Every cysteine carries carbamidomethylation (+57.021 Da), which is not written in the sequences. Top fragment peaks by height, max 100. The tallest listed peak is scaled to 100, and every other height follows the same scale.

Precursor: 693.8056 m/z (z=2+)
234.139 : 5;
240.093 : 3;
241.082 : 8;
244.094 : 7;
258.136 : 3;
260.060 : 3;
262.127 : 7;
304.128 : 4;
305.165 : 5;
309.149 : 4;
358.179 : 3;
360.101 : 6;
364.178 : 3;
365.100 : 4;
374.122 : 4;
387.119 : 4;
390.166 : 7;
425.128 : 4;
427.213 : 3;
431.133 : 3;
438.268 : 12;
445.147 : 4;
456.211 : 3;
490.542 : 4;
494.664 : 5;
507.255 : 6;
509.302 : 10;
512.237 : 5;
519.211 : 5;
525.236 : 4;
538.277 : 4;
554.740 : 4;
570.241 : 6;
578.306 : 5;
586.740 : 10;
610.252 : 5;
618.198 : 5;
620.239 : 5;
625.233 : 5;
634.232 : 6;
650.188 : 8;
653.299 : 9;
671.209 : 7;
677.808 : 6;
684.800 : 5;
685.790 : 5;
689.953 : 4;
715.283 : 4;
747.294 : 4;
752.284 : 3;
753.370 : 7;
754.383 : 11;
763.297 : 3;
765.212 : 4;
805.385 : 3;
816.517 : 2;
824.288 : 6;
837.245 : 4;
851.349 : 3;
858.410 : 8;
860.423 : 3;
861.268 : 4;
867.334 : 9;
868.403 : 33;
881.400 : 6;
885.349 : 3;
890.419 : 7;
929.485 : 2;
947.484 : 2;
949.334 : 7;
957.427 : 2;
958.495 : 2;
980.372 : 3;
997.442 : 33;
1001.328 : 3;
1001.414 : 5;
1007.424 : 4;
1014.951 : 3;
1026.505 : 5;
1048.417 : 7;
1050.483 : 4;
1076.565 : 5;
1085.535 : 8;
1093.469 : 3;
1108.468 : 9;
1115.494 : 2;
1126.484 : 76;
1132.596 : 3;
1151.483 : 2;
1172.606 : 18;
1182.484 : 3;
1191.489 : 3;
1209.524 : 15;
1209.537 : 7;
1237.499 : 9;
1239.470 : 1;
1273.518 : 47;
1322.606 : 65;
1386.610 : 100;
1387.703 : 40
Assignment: LM(+15.99)EEDEDAYKK [99%]
Monoisotopic mass: 1385.6021 Da
Mass error: -3.9 ppm
Explained intensity: 32%
Observed mass: 1385.597 Da
Peptide ends: one end was not made by the enzyme
Ion assignments:
mz,ion
1126.484,y9
1273.518,y10
868.403,y7
997.442,y8
1209.524,y10-CH4SO
438.268,y3
509.302,y4
1108.468,y9-H2O
949.334,b8
753.370,y6
390.166,b3
360.101,internal-DED
634.232,b5
519.211,b4
684.800,parent-H2O(2+)
554.740,y9-H2O(2+)

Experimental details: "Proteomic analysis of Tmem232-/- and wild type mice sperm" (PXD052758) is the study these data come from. Taxonomy: Mus musculus. The sample: material: sperm from caudal epididymis; time: 8 weeks old; multiplexed genotypes: Tmem232 knockout and wild type. Enzyme used for proteolysis: trypsin. The experiment used timsTOF Pro as its mass spectrometer. These are deconvoluted peaks, so an ion of higher charge, the precursor included, can appear at its 1+ m/z.